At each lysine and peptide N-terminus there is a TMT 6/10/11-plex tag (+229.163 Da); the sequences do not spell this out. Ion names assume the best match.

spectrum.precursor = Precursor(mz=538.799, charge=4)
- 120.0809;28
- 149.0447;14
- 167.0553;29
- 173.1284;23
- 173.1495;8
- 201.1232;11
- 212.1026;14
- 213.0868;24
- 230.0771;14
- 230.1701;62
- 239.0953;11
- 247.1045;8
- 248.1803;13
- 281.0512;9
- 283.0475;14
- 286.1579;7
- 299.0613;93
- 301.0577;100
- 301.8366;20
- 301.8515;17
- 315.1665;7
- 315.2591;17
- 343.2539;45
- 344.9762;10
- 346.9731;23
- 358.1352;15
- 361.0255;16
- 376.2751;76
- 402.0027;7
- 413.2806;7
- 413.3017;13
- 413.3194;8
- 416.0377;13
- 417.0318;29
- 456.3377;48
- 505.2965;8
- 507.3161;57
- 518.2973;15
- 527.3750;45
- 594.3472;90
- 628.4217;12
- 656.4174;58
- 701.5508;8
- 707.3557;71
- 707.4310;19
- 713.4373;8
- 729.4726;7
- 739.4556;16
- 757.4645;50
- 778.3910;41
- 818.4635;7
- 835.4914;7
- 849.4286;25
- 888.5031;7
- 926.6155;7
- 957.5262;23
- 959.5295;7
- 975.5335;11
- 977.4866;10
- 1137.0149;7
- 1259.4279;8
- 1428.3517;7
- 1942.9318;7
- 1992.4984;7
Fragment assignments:
230.1701 cleaved tag
315.1665 int(SIN)
315.2591 a1
343.2539 b1
358.1352 int(NDQ)
376.2751 y1
456.3377 b2
507.3161 y2
527.3750 b3
594.3472 y3
628.4217 a4
656.4174 b4
707.4310 y4
729.4726 a5
739.4556 b5-H2O
757.4645 b5
818.4635 y5-NH3
835.4914 y5
888.5031 b6
957.5262 b7-H2O
975.5335 b7
Candidate: ILAETMSINDQLSMK, probability 0.99
PTMs: only the fixed ones
Intensity explained: 45%
Cleavages seen: 12 of 14
Source protein: Paramyosin (A0A286QYA2)
Observed mass: 2151.167 Da

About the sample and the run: Source species: Haliotis discus hannai. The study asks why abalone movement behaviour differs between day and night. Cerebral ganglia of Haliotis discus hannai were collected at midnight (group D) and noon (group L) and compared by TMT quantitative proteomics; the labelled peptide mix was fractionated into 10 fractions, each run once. Experimental condition: run type: fraction series; material: cerebral ganglion; time of day: 00:00 (group D) and 12:00 (group L) mixed in TMT set. The protease here was trypsin. Instrument: LTQ FT, HCD.